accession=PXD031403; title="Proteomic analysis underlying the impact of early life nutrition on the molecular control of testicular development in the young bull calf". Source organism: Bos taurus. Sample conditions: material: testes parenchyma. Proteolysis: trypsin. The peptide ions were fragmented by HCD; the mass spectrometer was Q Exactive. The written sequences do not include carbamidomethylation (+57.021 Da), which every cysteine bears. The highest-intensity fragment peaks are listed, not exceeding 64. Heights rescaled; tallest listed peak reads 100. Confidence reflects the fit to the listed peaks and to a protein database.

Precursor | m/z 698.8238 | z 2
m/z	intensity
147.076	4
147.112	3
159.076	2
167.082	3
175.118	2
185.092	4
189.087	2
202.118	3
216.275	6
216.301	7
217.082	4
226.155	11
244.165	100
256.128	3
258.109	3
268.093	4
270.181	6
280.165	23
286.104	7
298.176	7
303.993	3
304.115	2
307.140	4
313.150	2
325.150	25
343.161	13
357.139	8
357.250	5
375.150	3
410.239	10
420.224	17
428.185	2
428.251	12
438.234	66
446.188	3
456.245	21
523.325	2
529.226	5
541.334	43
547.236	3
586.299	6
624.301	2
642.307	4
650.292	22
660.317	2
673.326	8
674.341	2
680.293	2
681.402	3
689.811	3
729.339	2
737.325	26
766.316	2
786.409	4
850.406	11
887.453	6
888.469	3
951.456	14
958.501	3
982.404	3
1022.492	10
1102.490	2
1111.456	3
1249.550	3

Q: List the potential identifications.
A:
1) DTSAATLSPGM(+15.99)SSR (confidence 99%)

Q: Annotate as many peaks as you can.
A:
- 175.118: y1
- 650.292: y6
- 737.325: y7
- 850.406: y8
- 951.456: y9
- 1022.492: y10
- 217.082: b2
- 304.115: b3
- 375.150: b4
- 446.188: b5
- 547.236: b6
- 660.317: b7
- 673.326: y7-CH4SO
- 786.409: y8-CH4SO
- 887.453: y9-CH4SO
- 958.501: y10-CH4SO
- 286.104: b3-H2O
- 357.139: b4-H2O
- 529.226: b6-H2O
- 642.307: b7-H2O
- 729.339: b8-H2O
- 189.087: a2
- 689.811: precursor-H2O 2+
- 280.165: internal LSP-H2O
- 298.176: internal LSP